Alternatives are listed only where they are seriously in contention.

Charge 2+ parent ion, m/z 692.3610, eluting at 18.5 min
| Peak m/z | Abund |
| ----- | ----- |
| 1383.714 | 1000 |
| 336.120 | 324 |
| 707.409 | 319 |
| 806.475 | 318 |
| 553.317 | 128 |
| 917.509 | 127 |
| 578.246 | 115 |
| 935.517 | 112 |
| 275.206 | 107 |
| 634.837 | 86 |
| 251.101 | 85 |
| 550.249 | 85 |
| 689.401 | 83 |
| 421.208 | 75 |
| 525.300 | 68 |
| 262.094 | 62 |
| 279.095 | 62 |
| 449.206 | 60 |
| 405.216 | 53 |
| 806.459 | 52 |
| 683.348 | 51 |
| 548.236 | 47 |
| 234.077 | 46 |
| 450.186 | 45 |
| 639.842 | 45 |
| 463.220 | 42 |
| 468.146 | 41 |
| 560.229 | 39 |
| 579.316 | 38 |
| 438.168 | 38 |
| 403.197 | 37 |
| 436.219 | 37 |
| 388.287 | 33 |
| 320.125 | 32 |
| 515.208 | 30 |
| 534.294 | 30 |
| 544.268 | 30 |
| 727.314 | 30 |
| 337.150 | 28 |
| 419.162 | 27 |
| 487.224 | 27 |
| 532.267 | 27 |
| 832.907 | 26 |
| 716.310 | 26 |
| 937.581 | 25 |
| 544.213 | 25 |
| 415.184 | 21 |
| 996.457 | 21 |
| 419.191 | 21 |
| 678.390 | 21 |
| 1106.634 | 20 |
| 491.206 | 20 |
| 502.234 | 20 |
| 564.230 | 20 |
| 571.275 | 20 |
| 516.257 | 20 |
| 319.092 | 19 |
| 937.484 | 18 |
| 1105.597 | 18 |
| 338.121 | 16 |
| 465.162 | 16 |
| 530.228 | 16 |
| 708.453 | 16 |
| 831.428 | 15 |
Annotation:
mz,ion
275.206,y2 +KK
388.287,y3 +I
707.409,y6 +GDF
806.475,y7 +V
935.517,y8 +E
553.317,y10++ +GL
634.837,y11++ +Y
279.095,b2 +DY
336.120,b3 +G
449.206,b4 +L
578.246,b5 +E
689.401,y6-H2O
917.509,y8-H2O
560.229,b5-H2O
251.101,a2
421.208,a4
550.249,a5
683.348,p-H2O++
1383.714,p
320.125,internal GDF
419.191,internal VGDF
463.220,internal YGLE
Hits:
1. DYGLEVGDFIKK (firm)
Elemental formula: C64H98N14O20
Theoretical neutral mass: 1382.7082 Da
Error: -0.5 ppm
Intensity explained: 72%
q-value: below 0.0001
Source protein: Major facilitator superfamily domain-containing protein YCR023C (YCR023C, P25351)
Residues: 232-243
Taxon: Saccharomyces cerevisiae
Precursor neutral mass: 1382.707 Da
Order taken from the database: G7-F9

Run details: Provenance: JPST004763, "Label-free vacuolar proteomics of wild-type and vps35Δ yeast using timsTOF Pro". The sample under study is from Saccharomyces cerevisiae. The protein sample was treated with trypsin for digestion. The instrument used was timsTOF Pro.